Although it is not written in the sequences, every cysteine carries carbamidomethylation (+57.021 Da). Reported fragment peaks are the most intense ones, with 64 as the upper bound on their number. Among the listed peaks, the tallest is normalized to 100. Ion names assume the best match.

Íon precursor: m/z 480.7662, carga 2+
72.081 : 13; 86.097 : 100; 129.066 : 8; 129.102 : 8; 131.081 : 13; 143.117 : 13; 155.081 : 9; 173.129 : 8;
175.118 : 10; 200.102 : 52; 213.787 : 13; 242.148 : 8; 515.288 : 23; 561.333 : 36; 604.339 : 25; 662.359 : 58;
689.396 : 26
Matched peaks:
- y1 +R, 175.12
- y5, 515.29
- y6 +F, 662.36
- b2 +GA, 129.07
- b3 +A, 200.10
- int AAV, 242.15
- imm(V), 72.08
Candidate peptides:
  GAAVFTAPAR, probability 99%
Modifications: none
Theoretical neutral mass: 959.5189 Da
Precursor error: -1.1 ppm
Matched intensity: 41%
Bond coverage: 5 of 9

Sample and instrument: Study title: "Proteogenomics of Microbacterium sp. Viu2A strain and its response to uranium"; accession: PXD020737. The sample was sourced from Microbacterium sp. Conditions of this sample: strain: Viu2A. The digest was prepared with trypsin. Data were collected on Q Exactive HF.